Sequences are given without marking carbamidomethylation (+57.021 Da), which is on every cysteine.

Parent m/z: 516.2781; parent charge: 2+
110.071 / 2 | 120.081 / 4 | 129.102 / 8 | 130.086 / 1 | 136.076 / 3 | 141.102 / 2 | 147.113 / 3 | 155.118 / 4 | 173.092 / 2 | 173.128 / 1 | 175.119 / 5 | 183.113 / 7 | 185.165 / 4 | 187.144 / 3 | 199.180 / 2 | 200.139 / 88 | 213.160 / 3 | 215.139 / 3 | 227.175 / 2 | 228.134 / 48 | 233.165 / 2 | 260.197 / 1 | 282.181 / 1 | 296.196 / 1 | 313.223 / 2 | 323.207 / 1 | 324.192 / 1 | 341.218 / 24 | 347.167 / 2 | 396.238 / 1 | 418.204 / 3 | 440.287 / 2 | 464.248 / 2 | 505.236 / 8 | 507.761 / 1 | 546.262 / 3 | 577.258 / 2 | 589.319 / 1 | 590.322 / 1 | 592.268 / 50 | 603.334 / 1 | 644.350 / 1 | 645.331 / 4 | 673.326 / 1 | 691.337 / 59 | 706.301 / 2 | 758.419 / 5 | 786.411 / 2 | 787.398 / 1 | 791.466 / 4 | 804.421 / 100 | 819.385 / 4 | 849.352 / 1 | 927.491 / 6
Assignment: NILVSSAGS[Formyl]R (0.85) or other (0.15)
Chemical formula: C42H74N14O16 | Theoretical neutral mass: 1030.5407 Da | Precursor mass error: +0.9 ppm | Share of listed intensity explained: 82% | Backbone bonds with an ion: 7 of 9 | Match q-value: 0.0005 | Source protein: Collagen alpha-3(VI) chain (COL6A3, P12111) | Species: Homo sapiens
Ion assignments: {"y8+": 804.421, "a2+": 200.139, "y7+": 691.337, "y6+": 592.268, "b2+": 228.134, "b3+": 341.218, "y5+": 505.236, "y1+": 175.119, "int LV-CO": 185.165, "y4+": 418.204, "int LV": 213.160, "y3+": 347.167, "int IL": 227.175, "a3+": 313.223, "b4+": 440.287, "y8-H2O+": 786.411, "int IL-CO": 199.180, "y7-H2O+": 673.326, "b3-H2O+": 323.207, "b3-NH3+": 324.192, "precursor-NH3++": 507.761, "y8-NH3+": 787.398}

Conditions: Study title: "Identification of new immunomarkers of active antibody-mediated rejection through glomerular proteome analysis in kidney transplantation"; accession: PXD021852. Source organism: Homo sapiens. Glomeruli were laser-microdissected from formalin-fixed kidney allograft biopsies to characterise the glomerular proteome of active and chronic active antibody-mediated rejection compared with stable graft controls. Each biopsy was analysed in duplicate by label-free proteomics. Conditions of this sample: material: laser-microdissected glomeruli from FFPE kidney allograft biopsy. The digest was prepared with trypsin. Instrument: Orbitrap Fusion Lumos.